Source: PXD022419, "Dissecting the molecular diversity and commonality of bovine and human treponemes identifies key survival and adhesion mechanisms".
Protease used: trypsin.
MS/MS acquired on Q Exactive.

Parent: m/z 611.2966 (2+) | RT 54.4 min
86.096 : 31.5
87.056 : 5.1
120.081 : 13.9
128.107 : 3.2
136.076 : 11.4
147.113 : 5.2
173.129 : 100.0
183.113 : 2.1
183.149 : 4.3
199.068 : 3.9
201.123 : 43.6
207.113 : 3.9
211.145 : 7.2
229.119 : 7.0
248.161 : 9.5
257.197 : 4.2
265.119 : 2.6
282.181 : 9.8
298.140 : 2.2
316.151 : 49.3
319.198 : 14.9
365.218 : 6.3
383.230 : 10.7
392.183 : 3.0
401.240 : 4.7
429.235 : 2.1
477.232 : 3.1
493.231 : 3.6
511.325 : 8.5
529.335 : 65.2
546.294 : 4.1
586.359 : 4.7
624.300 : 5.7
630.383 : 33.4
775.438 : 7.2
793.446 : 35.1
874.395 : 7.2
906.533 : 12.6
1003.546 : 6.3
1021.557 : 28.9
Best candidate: LSFSYFDNTK
Confidence: 99%
Calculated monoisotopic mass: 1220.5714 Da
Mass error: +6.0 ppm
Matched intensity: 41%
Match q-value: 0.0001
Order taken from the database: L1-S2, S4-Y5, D7-N8
Annotated peaks: [(86.10, "immonium L/I"), (87.06, "immonium N"), (120.08, "immonium F"), (136.08, "immonium Y"), (147.11, "y1"), (173.13, "a2"), (183.11, "b2-H2O"), (201.12, "b2"), (248.16, "y2"), (477.23, "y4"), (624.30, "y5"), (874.40, "y7")]
Further peaks fit a co-eluting peptide: SLDLYTPLATK/2 at m/z 611.34, with b3 316.15, y3 319.20, b4 429.24, y5 529.34, y6 630.38, y7 793.45, y8 906.53, y9 1021.56